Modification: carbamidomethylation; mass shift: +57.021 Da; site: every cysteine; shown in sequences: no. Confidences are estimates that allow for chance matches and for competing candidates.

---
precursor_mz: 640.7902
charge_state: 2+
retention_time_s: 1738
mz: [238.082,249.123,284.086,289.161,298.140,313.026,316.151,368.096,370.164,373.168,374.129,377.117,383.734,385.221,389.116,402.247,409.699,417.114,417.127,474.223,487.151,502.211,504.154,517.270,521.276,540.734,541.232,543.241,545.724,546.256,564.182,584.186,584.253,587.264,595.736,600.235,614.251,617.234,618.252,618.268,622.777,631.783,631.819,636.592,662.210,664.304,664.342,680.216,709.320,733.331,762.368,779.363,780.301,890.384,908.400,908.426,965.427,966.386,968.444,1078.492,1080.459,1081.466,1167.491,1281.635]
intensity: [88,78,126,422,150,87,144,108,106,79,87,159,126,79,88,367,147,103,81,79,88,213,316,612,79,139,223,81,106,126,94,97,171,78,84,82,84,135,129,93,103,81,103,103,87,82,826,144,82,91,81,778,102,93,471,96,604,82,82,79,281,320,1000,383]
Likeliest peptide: LSDGEDFDIGGR, probability 0.99
PTMs: none | Molecular formula: C53H81N15O22 | Monoisotopic mass: 1279.5681 Da | Matched intensity: 60% | Bonds covered: 9 of 11 | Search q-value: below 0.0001 | Order taken from the database: G10-R12
Fragment matches: 289.161 is y3; 402.247 is y4; 517.270 is y5; 664.342 is y6; 779.363 is y7; 908.400 is y8; 965.427 is y9; 1080.459 is y10; 540.734 is y10²⁺; 1167.491 is y11; 584.253 is y11²⁺; 316.151 is b3; 373.168 is b4; 502.211 is b5; 617.234 is b6; 385.221 is y4-NH3; 890.384 is y8-H2O; 474.223 is y9-H2O²⁺; 298.140 is b3-H2O; 631.783 is precursor-H2O²⁺; 417.127 is int. DGED; 1081.466 is y10 13C

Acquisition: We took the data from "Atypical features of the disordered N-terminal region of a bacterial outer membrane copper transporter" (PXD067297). Sampled organism(s): Caulobacter vibrioides NA1000. Sample details: strain: NA1000; medium: PYE. The protease here was trypsin. Recorded on timsTOF Pro.